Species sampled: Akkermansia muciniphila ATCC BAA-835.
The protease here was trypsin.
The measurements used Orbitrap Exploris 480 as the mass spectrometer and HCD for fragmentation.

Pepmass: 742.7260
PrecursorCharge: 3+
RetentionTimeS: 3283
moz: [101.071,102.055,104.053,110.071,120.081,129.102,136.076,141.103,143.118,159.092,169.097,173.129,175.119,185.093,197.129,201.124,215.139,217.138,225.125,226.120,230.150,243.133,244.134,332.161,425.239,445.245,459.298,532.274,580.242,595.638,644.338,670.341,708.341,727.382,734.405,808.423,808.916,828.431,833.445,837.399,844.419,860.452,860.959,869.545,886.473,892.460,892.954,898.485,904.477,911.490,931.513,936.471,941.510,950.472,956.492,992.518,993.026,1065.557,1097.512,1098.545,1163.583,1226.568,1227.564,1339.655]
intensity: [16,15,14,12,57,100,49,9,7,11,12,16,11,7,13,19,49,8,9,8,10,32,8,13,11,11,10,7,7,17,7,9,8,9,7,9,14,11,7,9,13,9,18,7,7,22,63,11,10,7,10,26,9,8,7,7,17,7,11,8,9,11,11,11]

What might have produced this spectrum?
ELLSPAYLLEFLEKEM[+15.9949]ER (prob. 0.90)

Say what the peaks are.
a1+ at 102.055 | imm(M) at 104.053 | imm(F) at 120.081 | imm(Y) at 136.076 | y1+ at 175.119 | a2+ at 215.139 | b2-H2O+ at 225.125 | b2+ at 243.133 | internal PAY at 332.161 | b4-H2O+ at 425.239 | internal PAYL at 445.245 | y4+ at 580.242 | y5-CH4SO+ at 644.338 | y10++ at 670.341 | y5+ at 708.341 | y14-CH4SO++ at 860.452 | y14-CH4SO++ iso1 at 860.959 | y14++ at 892.460 | y7+ at 950.472 | y16++ at 992.518 | y8+ at 1097.512 | y9+ at 1226.568 | y9+ iso1 at 1227.564 | y10+ at 1339.655

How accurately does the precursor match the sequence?
The calculated value is m/z 742.7169, and the resulting error is +12.2 ppm.

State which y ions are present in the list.
y1, y4, y5, y7, y8, y9, y10, y14 and y16.

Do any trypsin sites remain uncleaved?
Missed sites: 1, after K14.